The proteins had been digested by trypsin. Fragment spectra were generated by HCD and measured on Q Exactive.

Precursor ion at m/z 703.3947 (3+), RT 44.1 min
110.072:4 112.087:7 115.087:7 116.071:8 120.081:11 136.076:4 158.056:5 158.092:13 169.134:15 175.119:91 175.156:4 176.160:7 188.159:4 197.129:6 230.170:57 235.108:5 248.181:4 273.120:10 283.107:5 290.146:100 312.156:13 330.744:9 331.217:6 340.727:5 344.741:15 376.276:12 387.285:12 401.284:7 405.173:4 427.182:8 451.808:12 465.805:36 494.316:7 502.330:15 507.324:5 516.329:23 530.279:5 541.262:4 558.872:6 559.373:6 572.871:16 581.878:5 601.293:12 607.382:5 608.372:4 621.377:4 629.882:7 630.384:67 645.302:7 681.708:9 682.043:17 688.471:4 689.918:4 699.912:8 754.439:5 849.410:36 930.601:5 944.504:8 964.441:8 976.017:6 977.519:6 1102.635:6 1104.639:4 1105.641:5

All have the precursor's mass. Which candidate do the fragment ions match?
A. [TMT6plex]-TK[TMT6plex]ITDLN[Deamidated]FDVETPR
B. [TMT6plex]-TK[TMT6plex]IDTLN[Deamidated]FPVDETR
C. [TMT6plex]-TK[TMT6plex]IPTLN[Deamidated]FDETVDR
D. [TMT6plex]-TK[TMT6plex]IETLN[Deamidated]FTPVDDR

D
Count of matched b and y ions: 7 for A, 5 for B, 6 for C and 16 for D.

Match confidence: firm, 99%
Labelled peaks:
112.087 → immonium R-NH3
120.081 → immonium F
158.092 → y1-NH3
169.134 → PV-CO internal
175.119 → y1
197.129 → PV internal
230.170 → tag ion
273.120 → y2-NH3
290.146 → y2
312.156 → PVD internal
331.217 → b1
344.741 → b2^2+
401.284 → b3^2+
405.173 → y3
427.182 → PVDD internal
465.805 → b4^2+
507.324 → b5-H2O^2+
516.329 → b5^2+
572.871 → b6^2+
601.293 → y5
621.377 → b7-H2O^2+
630.384 → b7^2+
645.302 → y11-H2O^2+
688.471 → b2
754.439 → b9^2+
849.410 → y7
930.601 → b4
964.441 → y8